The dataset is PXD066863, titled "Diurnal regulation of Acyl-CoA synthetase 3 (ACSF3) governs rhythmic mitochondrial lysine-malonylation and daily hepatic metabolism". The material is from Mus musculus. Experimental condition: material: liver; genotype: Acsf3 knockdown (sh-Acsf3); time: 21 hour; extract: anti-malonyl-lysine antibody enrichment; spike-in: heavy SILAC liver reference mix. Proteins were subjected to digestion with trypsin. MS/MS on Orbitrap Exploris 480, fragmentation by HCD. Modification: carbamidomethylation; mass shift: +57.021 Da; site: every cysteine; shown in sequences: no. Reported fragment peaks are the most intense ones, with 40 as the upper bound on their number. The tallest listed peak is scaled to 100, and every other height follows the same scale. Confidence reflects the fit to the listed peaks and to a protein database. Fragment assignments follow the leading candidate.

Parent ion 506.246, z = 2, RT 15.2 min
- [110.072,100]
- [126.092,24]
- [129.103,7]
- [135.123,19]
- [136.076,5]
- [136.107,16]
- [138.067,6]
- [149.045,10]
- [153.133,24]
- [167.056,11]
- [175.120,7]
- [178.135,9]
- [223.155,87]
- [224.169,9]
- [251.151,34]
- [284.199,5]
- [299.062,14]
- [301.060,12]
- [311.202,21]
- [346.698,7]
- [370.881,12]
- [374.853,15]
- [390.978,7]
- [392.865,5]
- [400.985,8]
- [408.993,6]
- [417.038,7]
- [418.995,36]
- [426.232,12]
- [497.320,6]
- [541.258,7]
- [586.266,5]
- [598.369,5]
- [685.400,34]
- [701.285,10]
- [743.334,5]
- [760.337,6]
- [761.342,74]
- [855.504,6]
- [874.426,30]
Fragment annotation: 110.072 -> imm H, 135.123 -> y1-H2O, 136.076 -> imm Y, 136.107 -> y1-NH3, 153.133 -> y1, 223.155 -> a2, 224.169 -> y2, 251.151 -> b2, 311.202 -> y3, 426.232 -> y4, 541.258 -> y5, 586.266 -> b5, 701.285 -> b6, 743.334 -> y7-H2O, 761.342 -> y7, 874.426 -> y8
ID: HIGYDDSAK(+6.02), probability 99%
Modified residues: a heavy SILAC label on K9 | Chemical formula: C37[13C]6H64N12O16 | Calculated monoisotopic mass: 1010.4765 Da | Share of listed intensity explained: 63% | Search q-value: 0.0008 | From protein: S-adenosylmethionine synthase isoform type-1 (Mat1a, Q91X83) | Precursor neutral mass: 1010.477 Da | Residues whose order the peaks leave open: G3-Y4